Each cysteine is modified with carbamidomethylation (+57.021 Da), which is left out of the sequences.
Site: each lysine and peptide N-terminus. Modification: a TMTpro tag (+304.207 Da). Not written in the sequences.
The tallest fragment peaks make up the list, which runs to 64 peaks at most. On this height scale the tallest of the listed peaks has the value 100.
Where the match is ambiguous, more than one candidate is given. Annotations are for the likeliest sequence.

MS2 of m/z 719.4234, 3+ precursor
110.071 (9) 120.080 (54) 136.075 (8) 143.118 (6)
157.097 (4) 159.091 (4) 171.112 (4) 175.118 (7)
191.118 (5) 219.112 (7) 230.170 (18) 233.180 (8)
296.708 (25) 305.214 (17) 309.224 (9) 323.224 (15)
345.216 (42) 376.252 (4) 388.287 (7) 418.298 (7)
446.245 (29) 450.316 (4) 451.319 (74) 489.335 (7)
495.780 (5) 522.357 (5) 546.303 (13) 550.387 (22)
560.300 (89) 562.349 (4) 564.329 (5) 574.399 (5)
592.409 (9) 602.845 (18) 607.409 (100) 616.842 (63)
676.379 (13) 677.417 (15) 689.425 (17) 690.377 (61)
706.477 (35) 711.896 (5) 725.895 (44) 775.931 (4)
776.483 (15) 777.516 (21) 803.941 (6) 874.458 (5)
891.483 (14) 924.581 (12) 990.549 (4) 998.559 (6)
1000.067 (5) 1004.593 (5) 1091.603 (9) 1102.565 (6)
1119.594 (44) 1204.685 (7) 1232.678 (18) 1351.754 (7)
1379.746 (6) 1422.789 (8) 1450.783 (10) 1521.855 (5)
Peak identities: 451.32 = y1, 550.39 = y2, 607.41 = y3, 706.48 = y4, 777.52 = y5, 924.58 = y6, 418.30 = b1, 574.40 = b2, 689.43 = b3, 345.22 = b3++, 891.48 = b5, 446.25 = b5++, 990.55 = b6, 495.78 = b6++, 1119.59 = b7, 560.30 = b7++, 1232.68 = b8, 616.84 = b8++, 1379.75 = b9, 690.38 = b9++, 1450.78 = b10, 725.90 = b10++, 803.94 = b12++, 874.46 = b5-NH3, 1102.57 = b7-NH3, 1091.60 = a7, 1204.69 = a8, 1351.75 = a9, 1422.79 = a10, 143.12 = int. AV-CO, 157.10 = int. VG, 171.11 = int. AV, 191.12 = int. FA-CO, 219.11 = int. FA, 120.08 = immonium F, 305.21 = intact tag
Peptide call: LRN(+0.98)SDVEIFAVGVK (99%)
Modifications: deamidation on N3 | Calculated monoisotopic mass: 2155.2498 Da | Intensity explained: 78% | Backbone bonds with an ion: 12 of 13 | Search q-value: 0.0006 | From protein: Collagen alpha-1(XII) chain (COL12A1, Q99715) | Measured neutral mass: 2155.248 Da | Order not fixed by the main ion series: S4-D5

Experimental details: Sample origin: Homo sapiens. Digested with trypsin. Note that the data were acquired on Orbitrap Exploris 480 with HCD fragmentation.